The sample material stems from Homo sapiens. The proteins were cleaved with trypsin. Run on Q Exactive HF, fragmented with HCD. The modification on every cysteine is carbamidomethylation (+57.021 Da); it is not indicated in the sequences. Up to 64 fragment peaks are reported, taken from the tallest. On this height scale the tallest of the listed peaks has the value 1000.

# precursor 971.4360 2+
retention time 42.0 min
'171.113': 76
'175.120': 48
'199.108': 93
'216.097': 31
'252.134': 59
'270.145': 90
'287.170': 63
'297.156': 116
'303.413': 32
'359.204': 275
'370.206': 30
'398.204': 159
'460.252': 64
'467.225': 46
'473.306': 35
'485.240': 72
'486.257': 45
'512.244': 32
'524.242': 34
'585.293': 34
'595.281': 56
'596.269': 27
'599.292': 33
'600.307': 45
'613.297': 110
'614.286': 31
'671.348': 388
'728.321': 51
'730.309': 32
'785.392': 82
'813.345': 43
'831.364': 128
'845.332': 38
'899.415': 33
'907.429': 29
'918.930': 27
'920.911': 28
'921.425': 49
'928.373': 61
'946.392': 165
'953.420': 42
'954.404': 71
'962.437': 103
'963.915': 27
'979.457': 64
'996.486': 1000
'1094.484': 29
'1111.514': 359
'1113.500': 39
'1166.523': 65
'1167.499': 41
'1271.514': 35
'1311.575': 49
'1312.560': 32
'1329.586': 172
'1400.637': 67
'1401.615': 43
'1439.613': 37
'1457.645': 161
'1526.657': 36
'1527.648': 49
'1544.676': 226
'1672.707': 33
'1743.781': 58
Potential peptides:
1) TPAQSGAW[+31.9898]DPNNPNTPSR - very likely, 90%
Modifications: dioxidation on W8
Formula: C80H120N26O31
Calculated mass: 1940.8613 Da
Share of listed intensity explained: 80%
Observed mass: 1940.857 Da
Peak labels: 171.11 is a2; 175.12 is y1; 199.11 is b2; 216.10 is int(QS); 252.13 is b3-H2O; 270.15 is b3; 297.16 is int(PAQ); 359.20 is y3; 370.21 is a4; 398.20 is b4; 460.25 is y4; 467.23 is b5-H2O; 485.24 is b5; 512.24 is int(PAQSGA); 524.24 is b6-H2O; 595.28 is b7-H2O; 596.27 is b7-NH3; 613.30 is b7; 671.35 is y6; 785.39 is y7; 831.36 is b8; 920.91 is y17²⁺; 928.37 is b9-H2O; 946.39 is b9; 962.44 is prec-H2O²⁺; 979.46 is y9-NH3; 996.49 is y9; 1094.48 is y10-NH3; 1111.51 is y10; 1311.58 is y11-H2O; 1312.56 is y11-NH3; 1329.59 is y11; 1457.65 is y13; 1526.66 is y14-H2O; 1527.65 is y14-NH3; 1544.68 is y14; 1743.78 is y16